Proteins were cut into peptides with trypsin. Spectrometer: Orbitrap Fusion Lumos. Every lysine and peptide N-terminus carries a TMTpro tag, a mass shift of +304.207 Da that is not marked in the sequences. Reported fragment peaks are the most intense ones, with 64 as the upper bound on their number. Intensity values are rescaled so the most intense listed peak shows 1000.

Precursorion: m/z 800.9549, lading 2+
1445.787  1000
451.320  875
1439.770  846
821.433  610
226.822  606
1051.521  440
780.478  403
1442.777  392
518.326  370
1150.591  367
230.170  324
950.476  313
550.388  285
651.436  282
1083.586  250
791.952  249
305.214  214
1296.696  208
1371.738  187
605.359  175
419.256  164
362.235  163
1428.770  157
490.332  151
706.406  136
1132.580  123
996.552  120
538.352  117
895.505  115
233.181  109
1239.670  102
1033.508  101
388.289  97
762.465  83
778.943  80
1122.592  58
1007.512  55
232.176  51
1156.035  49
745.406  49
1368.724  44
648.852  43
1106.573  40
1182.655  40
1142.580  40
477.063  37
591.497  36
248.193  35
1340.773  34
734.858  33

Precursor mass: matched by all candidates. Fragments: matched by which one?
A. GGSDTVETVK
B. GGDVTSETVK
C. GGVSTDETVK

Answer C: GGVSTDETVK.

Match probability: 99%
Peaks accounted for: 305.214 [tag ion], 362.235 [b1], 419.256 [b2], 451.320 [y1], 490.332 [a3], 518.326 [b3], 550.388 [y2], 605.359 [b4], 651.436 [y3], 706.406 [b5], 762.465 [y4-H2O], 780.478 [y4], 791.952 [parent-H2O++], 821.433 [b6], 895.505 [y5], 950.476 [b7], 996.552 [y6], 1033.508 [b8-H2O], 1051.521 [b8], 1083.586 [y7], 1122.592 [a9], 1132.580 [b9-H2O], 1150.591 [b9], 1182.655 [y8], 1239.670 [y9]